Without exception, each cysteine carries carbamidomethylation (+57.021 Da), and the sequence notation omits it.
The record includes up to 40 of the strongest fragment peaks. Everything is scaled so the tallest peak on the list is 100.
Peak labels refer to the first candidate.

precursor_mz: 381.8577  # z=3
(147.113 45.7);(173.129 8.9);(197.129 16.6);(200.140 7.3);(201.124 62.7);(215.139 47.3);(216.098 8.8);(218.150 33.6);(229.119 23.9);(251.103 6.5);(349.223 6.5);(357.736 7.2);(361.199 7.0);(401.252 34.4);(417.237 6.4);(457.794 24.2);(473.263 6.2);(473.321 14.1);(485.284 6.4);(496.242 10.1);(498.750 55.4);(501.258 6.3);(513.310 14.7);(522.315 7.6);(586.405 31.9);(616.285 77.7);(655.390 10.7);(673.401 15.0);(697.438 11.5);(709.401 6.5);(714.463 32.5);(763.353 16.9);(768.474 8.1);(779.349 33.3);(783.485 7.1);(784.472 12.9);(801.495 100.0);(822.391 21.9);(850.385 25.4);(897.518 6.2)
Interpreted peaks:
m/z 147.113: y1
m/z 200.140: y2-H2O
m/z 201.124: y2-NH3
m/z 218.150: y2
m/z 361.199: b3
m/z 496.242: y4
m/z 498.750: y8++
m/z 501.258: int(GRWT)
m/z 763.353: b6
Top hit: FGRWTDYAK
Match probability: 0.99
Modified residues: none | Calculated monoisotopic mass: 1142.5509 Da | Bond coverage: 6 of 8 | From protein: DNA annealing helicase and endonuclease ZRANB3 (ZRANB3, Q5FWF4) | Residues: 210-218 | Species: Homo sapiens | Observed mass: 1142.551 Da
Likely interfering peptide: VELSQLRVAK (3+), giving b2 229.119, y4 473.321, y5 586.405, y6 714.463, y7 801.495

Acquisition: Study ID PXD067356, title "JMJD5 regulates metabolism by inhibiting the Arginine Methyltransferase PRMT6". The study covers Homo sapiens and Mus musculus. The sample: genotype: JMJD5 catalytically dead mutant. Peptides were produced with trypsin as the protease. Instrument: Orbitrap Fusion Lumos, HCD.